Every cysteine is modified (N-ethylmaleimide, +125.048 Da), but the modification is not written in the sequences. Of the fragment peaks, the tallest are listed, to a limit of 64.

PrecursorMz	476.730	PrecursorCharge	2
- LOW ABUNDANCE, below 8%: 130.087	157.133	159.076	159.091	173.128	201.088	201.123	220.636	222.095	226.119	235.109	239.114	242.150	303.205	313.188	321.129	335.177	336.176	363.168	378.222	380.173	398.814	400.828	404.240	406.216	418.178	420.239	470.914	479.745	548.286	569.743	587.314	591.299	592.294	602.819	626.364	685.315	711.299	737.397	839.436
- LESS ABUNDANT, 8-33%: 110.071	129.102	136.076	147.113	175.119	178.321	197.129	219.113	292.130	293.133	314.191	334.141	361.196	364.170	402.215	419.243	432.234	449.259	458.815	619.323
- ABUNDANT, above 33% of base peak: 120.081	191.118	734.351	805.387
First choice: FADAEPFR
Estimated confidence: 0.99
Modified residues: none | Formula: C44H61N11O13 | Theoretical neutral mass: 951.4450 Da | Bonds covered: 6 of 7 | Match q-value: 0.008 | Precursor neutral mass: 951.445 Da
Fragment ions: immonium F = 120.081 | y_1 = 175.119 | a_2 = 191.118 | internal AE = 201.088 | b_2 = 219.113 | b_3 = 334.141 | y_3-17 = 402.215 | y_3 = 419.243 | y_4 = 548.286 | y_5 = 619.323 | y_6 = 734.351 | y_7 = 805.387

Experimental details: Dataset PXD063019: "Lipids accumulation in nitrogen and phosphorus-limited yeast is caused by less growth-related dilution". The study covers Yarrowia lipolytica and Rhodotorula toruloides. The sample: strain: IFO0880; material: cells; method: label-free data-dependent acquisition, Orbitrap Fusion Lumos. Protein digestion was performed with trypsin. The method of fragmentation was HCD.